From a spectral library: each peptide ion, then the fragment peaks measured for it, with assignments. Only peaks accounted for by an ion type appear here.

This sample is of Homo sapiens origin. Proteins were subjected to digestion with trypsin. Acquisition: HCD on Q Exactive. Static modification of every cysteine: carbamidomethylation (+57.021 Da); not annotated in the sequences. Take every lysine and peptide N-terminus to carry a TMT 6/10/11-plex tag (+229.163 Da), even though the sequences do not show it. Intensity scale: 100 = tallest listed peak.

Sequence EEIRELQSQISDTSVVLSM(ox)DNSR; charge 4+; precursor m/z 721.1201
175.119 21 y1
203.066 8 int. SD
230.170 40 cleaved tag
262.151 10 y2
359.167 18 y3-NH3
376.194 77 y3
474.194 27 y4-NH3
488.255 19 b2
491.221 32 y4
500.287 11 b6++
564.317 31 b7++
574.259 8 y5-CH4SO
598.828 12 b8-H2O++
607.833 18 b8++
661.290 55 y6-CH4SO
663.355 9 b9-NH3++
671.862 100 b9++
728.404 53 b10++
762.917 9 b11-H2O++
771.920 32 b11++
774.375 72 y7-CH4SO
820.428 9 b12-H2O++
820.926 11 b12-NH3++
829.434 100 b12++
870.951 25 b13-H2O++
873.442 43 y8-CH4SO
879.955 30 b13++
914.468 83 b14-H2O++
923.473 45 b14++
964.004 18 b15-H2O++
972.510 10 y9-CH4SO
1059.542 8 y10-CH4SO
1342.722 8 b9
Reliability: 0.90

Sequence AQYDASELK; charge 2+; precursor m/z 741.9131
230.170 100 cleaved tag
273.212 22 a1
301.207 41 b1
376.275 38 y1
401.271 14 a2
407.157 2 int. QYD
429.266 36 b2
478.194 1 int. QYDA
489.359 32 y2
564.334 12 a3
592.329 11 b3
618.403 9 y3
705.432 13 y4
707.356 74 b4
732.906 10 parent-H2O++
776.471 41 y5
778.392 20 b5
837.430 3 a6
865.425 13 b6
891.495 16 y6
966.471 8 a7
976.457 5 b7-H2O
994.466 25 b7
1054.560 14 y7
1079.559 2 a8
1107.555 13 b8
1165.599 3 y8-NH3
1182.618 7 y8
Reliability: 0.99

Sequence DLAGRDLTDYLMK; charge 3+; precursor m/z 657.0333
136.076 24 imm Y
230.170 66 cleaved tag
345.198 34 b1
371.724 7 b5++
376.276 53 y1
420.724 6 b6-NH3++
429.238 24 b6++
430.287 5 a2
458.282 13 b2
507.317 49 y2
527.790 4 b8-NH3++
529.318 21 b3
536.306 5 b8++
586.342 11 b4
593.817 100 b9++
603.368 6 y3-NH3
620.401 23 y3
675.351 14 b10++
725.415 7 b5-NH3
731.889 10 b11++
783.464 47 y4
797.419 4 b12++
812.951 17 y12++
840.442 38 b6-NH3
898.490 15 y5
999.542 8 y6
1169.598 10 b9-NH3
1186.627 13 b9
Reliability: 0.99

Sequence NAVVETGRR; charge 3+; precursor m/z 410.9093
158.092 14 y1-NH3
175.119 64 y1
201.123 3 int. VE-CO
229.118 3 int. VE
230.170 51 cleaved tag
245.148 26 y4++
315.177 3 int. TGR
344.213 39 b1
371.215 9 y3-NH3
387.256 24 a2
388.240 8 y3
415.250 100 b2
444.218 4 int. ETGR
472.263 11 y4-NH3
486.323 11 a3
489.289 12 y4
514.318 59 b3
601.306 16 y5-NH3
613.385 16 b4
618.330 3 y5
699.395 3 y6-H2O
700.374 8 y6-NH3
717.399 5 y6
742.427 3 b5
Reliability: 0.99